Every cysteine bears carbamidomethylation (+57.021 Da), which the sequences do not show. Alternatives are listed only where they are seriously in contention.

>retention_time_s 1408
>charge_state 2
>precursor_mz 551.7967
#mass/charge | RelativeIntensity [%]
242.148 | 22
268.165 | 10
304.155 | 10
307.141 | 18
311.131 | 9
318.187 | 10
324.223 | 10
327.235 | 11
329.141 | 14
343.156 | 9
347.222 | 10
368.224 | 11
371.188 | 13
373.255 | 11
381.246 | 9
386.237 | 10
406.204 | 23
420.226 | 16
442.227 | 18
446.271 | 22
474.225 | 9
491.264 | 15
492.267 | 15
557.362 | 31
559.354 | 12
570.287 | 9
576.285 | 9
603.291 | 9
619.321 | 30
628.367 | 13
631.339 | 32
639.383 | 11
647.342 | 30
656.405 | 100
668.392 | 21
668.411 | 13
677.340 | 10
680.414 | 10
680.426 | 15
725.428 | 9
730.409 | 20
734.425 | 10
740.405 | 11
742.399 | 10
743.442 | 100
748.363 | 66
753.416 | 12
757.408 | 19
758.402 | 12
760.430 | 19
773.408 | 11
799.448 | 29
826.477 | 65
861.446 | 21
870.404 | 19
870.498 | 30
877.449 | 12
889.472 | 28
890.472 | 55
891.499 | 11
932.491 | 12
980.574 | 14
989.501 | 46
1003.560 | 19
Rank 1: LGALEQALCK [near certain, 99%]
Chemical formula: C47H83N13O15S
Calculated mass: 1101.5852 Da
Cleavages seen: 8 of 9
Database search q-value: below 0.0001
Order taken from the database: C9-K10
Ion assignments: 242.15 is b3, 307.14 is y2, 420.23 is y3, 491.26 is y4, 619.32 is y5, 748.36 is y6, 861.45 is y7, 932.49 is y8, 989.50 is y9
Probably mixed in: KKELEEIVQPIISK/3 at m/z 551.99, with 386.24 is b3, 557.36 is y5, 628.37 is b5, 757.41 is b6

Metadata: Sample origin: Mus musculus. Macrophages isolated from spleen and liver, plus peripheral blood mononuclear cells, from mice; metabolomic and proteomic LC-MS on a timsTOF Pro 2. Sample details: material: spleen macrophages; health: beta-thalassemia; genotype: Hbbth3/+ (heterozygous beta1/beta2 globin deletion). Cleavage enzyme: trypsin. Which instrument? timsTOF Pro 2.